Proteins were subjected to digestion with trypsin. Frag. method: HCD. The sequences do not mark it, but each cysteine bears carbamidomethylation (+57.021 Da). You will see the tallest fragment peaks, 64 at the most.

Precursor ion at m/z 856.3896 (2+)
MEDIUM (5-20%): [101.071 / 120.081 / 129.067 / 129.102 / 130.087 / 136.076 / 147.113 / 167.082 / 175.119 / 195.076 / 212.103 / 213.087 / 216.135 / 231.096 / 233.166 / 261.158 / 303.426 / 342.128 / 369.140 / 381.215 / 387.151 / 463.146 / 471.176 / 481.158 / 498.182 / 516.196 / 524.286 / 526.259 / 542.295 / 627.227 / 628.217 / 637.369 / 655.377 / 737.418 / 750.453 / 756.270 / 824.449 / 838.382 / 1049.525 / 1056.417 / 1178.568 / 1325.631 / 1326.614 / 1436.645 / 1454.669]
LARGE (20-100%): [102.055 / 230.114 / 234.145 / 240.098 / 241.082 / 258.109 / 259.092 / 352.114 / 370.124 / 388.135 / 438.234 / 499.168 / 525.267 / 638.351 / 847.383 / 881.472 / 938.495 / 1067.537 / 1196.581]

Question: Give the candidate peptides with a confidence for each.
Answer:
  QEEEEEGGSVLSGFSK - 99%

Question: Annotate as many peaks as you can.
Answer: y1 at 147.11, y2 at 234.15, y3 at 381.22, y4 at 438.23, y5 at 525.27, y6 at 638.35, y7 at 737.42, y8 at 824.45, y9 at 881.47, y10 at 938.50, y11 at 1067.54, y12 at 1196.58, y13 at 1325.63, y14 at 1454.67, b2 at 258.11, b3 at 387.15, b4 at 516.20, y1-18 at 129.10, y1-17 at 130.09, y2-18 at 216.14, y11-18 at 1049.53, y12-18 at 1178.57, y14-18 at 1436.65, b2-18 at 240.10, b2-17 at 241.08, b3-18 at 369.14, b3-17 at 370.12, b4-18 at 498.18, b4-17 at 499.17, b5-18 at 627.23, b6-18 at 756.27, b10-18 at 1056.42, a1 at 101.07, a2 at 230.11, prec-18(2+) at 847.38, internal EE-28 at 231.10, internal EE at 259.09, internal EEE at 388.14, E immonium at 102.06, F immonium at 120.08

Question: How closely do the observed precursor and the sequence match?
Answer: Theory gives m/z 856.3865; the error is then +3.6 ppm.

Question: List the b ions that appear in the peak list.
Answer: b2, b3 and b4.